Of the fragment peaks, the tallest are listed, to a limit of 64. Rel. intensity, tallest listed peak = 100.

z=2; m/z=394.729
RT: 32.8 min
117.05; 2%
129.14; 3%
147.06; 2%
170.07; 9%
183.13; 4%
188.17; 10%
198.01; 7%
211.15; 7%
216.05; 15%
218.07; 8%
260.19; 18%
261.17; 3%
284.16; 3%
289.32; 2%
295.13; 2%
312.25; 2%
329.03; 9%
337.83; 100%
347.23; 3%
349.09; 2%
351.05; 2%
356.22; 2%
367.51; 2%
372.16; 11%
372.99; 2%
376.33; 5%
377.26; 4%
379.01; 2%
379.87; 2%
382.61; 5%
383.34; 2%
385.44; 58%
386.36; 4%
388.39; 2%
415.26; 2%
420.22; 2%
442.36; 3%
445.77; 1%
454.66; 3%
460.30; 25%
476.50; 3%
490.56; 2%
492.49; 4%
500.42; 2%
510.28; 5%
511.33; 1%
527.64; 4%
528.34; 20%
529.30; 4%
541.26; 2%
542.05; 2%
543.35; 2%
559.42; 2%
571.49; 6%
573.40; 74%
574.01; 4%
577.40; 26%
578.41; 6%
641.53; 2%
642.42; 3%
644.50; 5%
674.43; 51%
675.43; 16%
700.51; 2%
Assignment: [Carbamidomethyl]-SAIIEAK [60%] or SGAIEIAK [5%]
Neutral mass: 787.443 Da
Peaks accounted for (top candidate):
573.40: y5
385.44: parent-H2O++
460.30: y4
216.05: b2
188.17: a2
329.03: b3
218.07: y2
198.01: b2-H2O
571.49: b5
644.50: y6
347.23: y3
129.14: y1-H2O
642.42: b6

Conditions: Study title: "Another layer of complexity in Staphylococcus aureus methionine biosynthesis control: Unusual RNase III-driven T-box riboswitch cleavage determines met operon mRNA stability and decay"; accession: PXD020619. Source organism: Staphylococcus aureus subsp. aureus str. Newman. Protease: trypsin. The data were collected using CID fragmentation. Low-resolution MS/MS; allow 0.5 m/z on fragment masses.